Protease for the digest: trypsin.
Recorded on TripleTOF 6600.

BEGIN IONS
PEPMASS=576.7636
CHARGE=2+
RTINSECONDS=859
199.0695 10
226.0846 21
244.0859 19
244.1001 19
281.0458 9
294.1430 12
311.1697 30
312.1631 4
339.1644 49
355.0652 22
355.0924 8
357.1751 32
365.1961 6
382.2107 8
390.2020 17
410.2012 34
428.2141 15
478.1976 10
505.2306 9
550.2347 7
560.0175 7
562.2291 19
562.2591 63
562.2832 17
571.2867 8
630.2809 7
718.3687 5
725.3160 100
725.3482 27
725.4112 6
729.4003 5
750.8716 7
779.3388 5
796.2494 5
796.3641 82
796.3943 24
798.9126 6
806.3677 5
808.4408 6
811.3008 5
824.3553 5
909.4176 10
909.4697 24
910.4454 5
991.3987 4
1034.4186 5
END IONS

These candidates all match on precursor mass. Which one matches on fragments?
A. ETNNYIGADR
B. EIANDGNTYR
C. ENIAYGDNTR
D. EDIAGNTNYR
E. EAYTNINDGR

C, peptide ENIAYGDNTR. Matched b and y ions by option: 0 for A, 2 for B, 9 for C, 0 for D and 1 for E.

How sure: 99%
Peak annotations: y3+ +NTR = 390.2020, y4+ +D = 505.2306, y5+ +G = 562.2591, y6+ +Y = 725.3160, y7+ +A = 796.3641, y8+ +I = 909.4176, b2+ +EN = 244.0859, b3+ +I = 357.1751, b4+ +A = 428.2141, y7-NH3+ = 779.3388, b2-H2O+ = 226.0846, b3-H2O+ = 339.1644, b4-H2O+ = 410.2012, b6-H2O+ = 630.2809